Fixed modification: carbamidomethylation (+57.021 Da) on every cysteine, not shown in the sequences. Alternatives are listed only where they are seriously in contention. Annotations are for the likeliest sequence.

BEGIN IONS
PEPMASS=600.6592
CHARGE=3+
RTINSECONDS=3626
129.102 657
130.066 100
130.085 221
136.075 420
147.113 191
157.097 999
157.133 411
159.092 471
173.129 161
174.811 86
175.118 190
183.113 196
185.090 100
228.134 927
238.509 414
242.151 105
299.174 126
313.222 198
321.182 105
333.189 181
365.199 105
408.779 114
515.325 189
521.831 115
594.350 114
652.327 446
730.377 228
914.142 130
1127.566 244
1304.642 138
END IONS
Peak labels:
- y1, 147.11
- y2, 333.19
- y11 2+, 652.33
- y13 2+, 730.38
- b2, 157.10
- b3, 228.13
- y1-NH3, 130.09
- a2, 129.10
- int GAI, 242.15
- immonium W, 159.09
Peptide: VGAIGVSGQMHGILFWK
Posterior probability: 90%
Molecular formula: C84H130N22O20S | Calculated monoisotopic mass: 1798.9552 Da | Intensity explained: 55% | Bond coverage: 6 of 16 | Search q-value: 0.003 | Order not fixed by the main ion series: V1-G2, G5-V6, S7-F15

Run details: Biological source: Rattus norvegicus. Sample details: treatment: vehicle (DMSO); dose: 0 µM (1% DMSO); time: 24 h. The proteins underwent trypsin digestion. Spectra were acquired on Q Exactive.